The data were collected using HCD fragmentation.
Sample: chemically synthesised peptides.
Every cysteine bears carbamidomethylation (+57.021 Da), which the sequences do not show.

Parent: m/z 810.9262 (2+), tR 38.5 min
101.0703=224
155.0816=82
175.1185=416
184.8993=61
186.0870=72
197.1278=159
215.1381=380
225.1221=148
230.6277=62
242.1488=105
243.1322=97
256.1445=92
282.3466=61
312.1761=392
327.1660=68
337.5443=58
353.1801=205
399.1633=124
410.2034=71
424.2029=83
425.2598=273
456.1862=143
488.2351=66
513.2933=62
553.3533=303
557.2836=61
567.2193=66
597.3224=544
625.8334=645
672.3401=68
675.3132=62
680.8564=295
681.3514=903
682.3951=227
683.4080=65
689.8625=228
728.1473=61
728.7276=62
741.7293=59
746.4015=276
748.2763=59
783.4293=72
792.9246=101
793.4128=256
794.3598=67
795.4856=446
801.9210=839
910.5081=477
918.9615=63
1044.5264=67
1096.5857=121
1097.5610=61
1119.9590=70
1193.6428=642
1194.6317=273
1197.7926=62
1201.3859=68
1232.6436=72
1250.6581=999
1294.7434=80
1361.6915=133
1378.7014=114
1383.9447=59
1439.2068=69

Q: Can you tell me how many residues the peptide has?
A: It has 13 residues.

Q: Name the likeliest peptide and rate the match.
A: ELQGPWDLEKLHR
Confidence: 0.99
Alternatives: -

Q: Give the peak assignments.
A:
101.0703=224 immonium Q
155.0816=82 int GP
175.1185=416 y1
184.8993=61 ?
186.0870=72 int QG
197.1278=159 ?
215.1381=380 a2
225.1221=148 b2-18
230.6277=62 ?
242.1488=105 int LQ
243.1322=97 b2
256.1445=92 ?
282.3466=61 ?
312.1761=392 y2
327.1660=68 ?
337.5443=58 ?
353.1801=205 b3-18
399.1633=124 int PWD
410.2034=71 b4-18
424.2029=83 ?
425.2598=273 y3
456.1862=143 int GPWD
488.2351=66 ?
513.2933=62 ?
553.3533=303 y4
557.2836=61 ?
567.2193=66 ?
597.3224=544 y9(2+)
625.8334=645 y10(2+)
672.3401=68 ?
675.3132=62 ?
680.8564=295 y11-18(2+)
681.3514=903 y11-17(2+)
682.3951=227 y5
683.4080=65 ?
689.8625=228 y11(2+)
728.1473=61 ?
728.7276=62 ?
741.7293=59 ?
746.4015=276 y12(2+)
748.2763=59 ?
783.4293=72 ?
792.9246=101 ?
793.4128=256 ?
794.3598=67 ?
795.4856=446 y6
801.9210=839 p-18(2+)
910.5081=477 y7
918.9615=63 ?
1044.5264=67 ?
1096.5857=121 y8
1097.5610=61 ?
1119.9590=70 ?
1193.6428=642 y9
1194.6317=273 ?
1197.7926=62 ?
1201.3859=68 ?
1232.6436=72 y10-18
1250.6581=999 y10
1294.7434=80 ?
1361.6915=133 y11-17
1378.7014=114 y11
1383.9447=59 ?
1439.2068=69 ?

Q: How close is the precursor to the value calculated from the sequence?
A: The m/z should be 810.9283 in theory, so the error is -2.6 ppm.

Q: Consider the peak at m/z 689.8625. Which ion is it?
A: m/z 689.8625 is assigned as y11(2+), that is, the last 11 residues (QGPWDLEKLHR), charge 2+.

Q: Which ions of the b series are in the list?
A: b2.

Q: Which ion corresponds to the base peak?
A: m/z 1250.6581, ion y10, the last 10 residues (GPWDLEKLHR), charge 1+.